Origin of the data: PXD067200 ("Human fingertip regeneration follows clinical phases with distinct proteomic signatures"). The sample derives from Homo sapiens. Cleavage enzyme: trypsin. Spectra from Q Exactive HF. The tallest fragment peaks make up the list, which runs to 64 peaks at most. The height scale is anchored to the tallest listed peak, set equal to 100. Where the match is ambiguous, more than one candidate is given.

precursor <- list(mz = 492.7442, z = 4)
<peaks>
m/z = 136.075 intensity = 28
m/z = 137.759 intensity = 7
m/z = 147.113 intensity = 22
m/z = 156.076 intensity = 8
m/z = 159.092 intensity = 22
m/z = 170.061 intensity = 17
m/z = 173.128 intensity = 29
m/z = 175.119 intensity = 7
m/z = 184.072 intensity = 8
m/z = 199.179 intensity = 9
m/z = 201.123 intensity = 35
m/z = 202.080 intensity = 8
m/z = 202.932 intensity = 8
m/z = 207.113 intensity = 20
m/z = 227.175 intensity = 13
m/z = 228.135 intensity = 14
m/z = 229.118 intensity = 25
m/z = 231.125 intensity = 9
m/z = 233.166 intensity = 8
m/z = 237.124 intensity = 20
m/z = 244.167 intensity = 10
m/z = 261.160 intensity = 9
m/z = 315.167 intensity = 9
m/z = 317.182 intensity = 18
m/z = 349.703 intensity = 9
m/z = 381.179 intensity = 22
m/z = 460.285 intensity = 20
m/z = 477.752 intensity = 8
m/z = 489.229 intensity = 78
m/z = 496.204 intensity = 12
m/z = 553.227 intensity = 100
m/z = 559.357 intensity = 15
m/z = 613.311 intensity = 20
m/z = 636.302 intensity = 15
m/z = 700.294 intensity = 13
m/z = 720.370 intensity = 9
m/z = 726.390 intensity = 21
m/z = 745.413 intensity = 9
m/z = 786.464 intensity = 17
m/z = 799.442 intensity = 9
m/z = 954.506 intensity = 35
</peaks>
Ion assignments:
147.113: y1
315.167: internal-LNS
317.182: y3-CH4SO
381.179: y3
477.752: b8²⁺
489.229: y5-CH4SO
496.204: y4
553.227: y5
613.311: b5
700.294: y6
726.390: b6
954.506: b8
Peptide matches:
- KHEAFLLDLNSFGDSM(+15.99)K 0.99
Formula: C87H134N22O28S
Precursor error: +0.9 ppm
Intensity explained: 46%
Cleavages seen: 8 of 16
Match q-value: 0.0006
Source protein: Spectrin alpha chain, erythrocytic 1 (SPTA1, P02549)
Protein positions: 940-956
Observed mass: 1966.948 Da
Stretches of unproven order: K1-F5, L7-D8, L9-S11, S15-M16